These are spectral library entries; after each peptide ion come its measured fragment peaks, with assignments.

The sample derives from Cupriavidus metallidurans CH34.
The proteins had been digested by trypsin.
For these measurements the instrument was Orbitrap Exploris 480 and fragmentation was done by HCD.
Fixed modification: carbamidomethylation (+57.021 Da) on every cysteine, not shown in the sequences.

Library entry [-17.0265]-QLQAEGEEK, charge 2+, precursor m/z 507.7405
110.071:42.63%
112.050:35.16%
115.779:8.22%
129.066:9.47%
129.102:43.58% "y1-H2O"
130.049:10.62%
130.087:16.48% "y1-NH3"
136.062:21.92%
147.112:38.57% "y1"
149.398:7.60%
152.056:47.66%
155.081:13.66%
175.120:13.79%
183.077:12.40%
187.071:20.72% "int(EG)"
197.128:94.09% "a2"
225.122:44.12% "b2"
235.120:10.82%
240.133:12.41%
242.149:13.71% "int(LQ)"
258.144:34.64% "y2-H2O"
276.154:40.67% "y2"
298.105:9.92%
325.186:10.02% "a3"
353.181:100.00% "b3"
386.677:16.00% "y7-H2O++"
387.188:8.47% "y3-H2O"
405.200:8.52% "y3"
443.281:15.86%
462.219:61.08% "y4"
573.255:17.65% "y5-H2O"
591.263:48.51% "y5"
662.297:86.77% "y6"
743.817:9.89%
773.332:21.64% "y7-NH3"
P(correct): 99%

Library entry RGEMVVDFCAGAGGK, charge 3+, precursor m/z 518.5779
159.077:17.86%
159.092:51.17%
169.095:15.44%
170.060:22.47%
171.114:20.02%
175.119:53.03%
185.163:16.06%
186.124:25.83% "y2-H2O"
204.132:14.97% "y2"
212.103:34.11%
219.149:15.37%
226.119:35.38%
235.118:22.02%
261.157:24.94% "y3"
265.117:38.55%
293.111:16.35%
294.180:25.51%
327.127:27.81%
343.171:27.69% "b3"
385.245:19.51%
389.215:33.94% "y5"
416.153:21.23%
460.252:43.14% "y6"
468.187:14.81%
474.212:43.24% "b4"
485.211:16.44%
487.264:100.00%
497.788:15.42%
513.203:20.97%
533.309:15.54%
545.281:28.93%
573.281:66.41% "b5"
598.297:17.02%
620.281:19.09% "y7"
626.300:26.22%
630.357:59.28%
729.399:77.83%
787.378:60.25% "b7"
828.467:48.56%
927.538:41.87%
P(correct): 99%

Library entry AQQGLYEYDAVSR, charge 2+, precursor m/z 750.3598
166.049:14.42%
168.077:6.22%
175.119:22.69% "y1"
183.076:41.55% "b2-NH3"
186.087:17.55% "int(QG)"
200.103:73.34% "b2"
217.129:5.93%
240.097:5.77%
245.124:6.97% "y2-NH3"
250.119:5.95%
257.124:7.87% "int(QQ)"
262.151:17.31% "y2"
293.113:11.05% "int(YE)"
297.118:13.23%
299.171:17.19% "int(QGL)"
311.134:8.83% "b3-NH3"
328.160:8.72% "b3"
342.140:6.64%
361.220:7.06% "y3"
368.157:7.64% "b4-NH3"
382.208:10.33%
385.184:8.22% "b4"
410.204:5.79%
432.256:62.70% "y4"
445.209:5.81%
547.284:20.09% "y5"
641.804:14.04% "y11-H2O++"
642.318:11.97%
669.331:12.98%
686.398:6.92%
705.834:6.21% "y12-H2O++"
710.346:49.73% "y6"
821.368:7.97%
839.389:54.35% "y7"
1002.451:100.00% "y8"
1115.533:22.89% "y9"
1172.555:81.45% "y10"
1282.608:6.08% "y11-H2O"
1283.591:26.76% "y11-NH3"
1300.615:42.85% "y11"
P(correct): 99%

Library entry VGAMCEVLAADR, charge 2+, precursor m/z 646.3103
136.076:5.08%
141.102:4.44%
147.113:4.20%
149.074:7.28%
157.097:54.93% "b2"
169.098:3.75%
175.091:8.34%
175.119:43.68% "y1"
183.112:17.69%
228.134:65.92% "b3"
258.108:3.69% "int(AAD)"
260.107:3.95% "int(GAM)"
262.086:3.86% "int(CE-CO)"
264.084:3.52% "int(MC-CO)"
283.177:17.38%
290.081:13.59% "int(CE)"
290.144:6.68% "y2"
292.077:9.55% "int(MC)"
344.157:3.60% "y3-NH3"
361.185:12.67% "y3"
388.167:3.44%
389.148:13.44% "int(CEV)"
415.194:4.82% "y4-NH3"
421.120:9.63% "int(MCE)"
432.220:37.70% "y4"
458.223:4.31% "y8-H2O++"
467.223:4.75% "y8++"
528.278:3.50% "y5-NH3"
545.304:52.25% "y5"
628.334:4.08%
644.372:49.32% "y6"
755.402:6.03% "y7-H2O"
773.415:57.23% "y7"
893.495:4.28%
894.502:4.61%
916.414:4.86% "y8-NH3"
933.445:100.00% "y8"
1064.484:30.98% "y9"
1135.523:10.55% "y10"
1192.543:26.22% "y11"
P(correct): 99%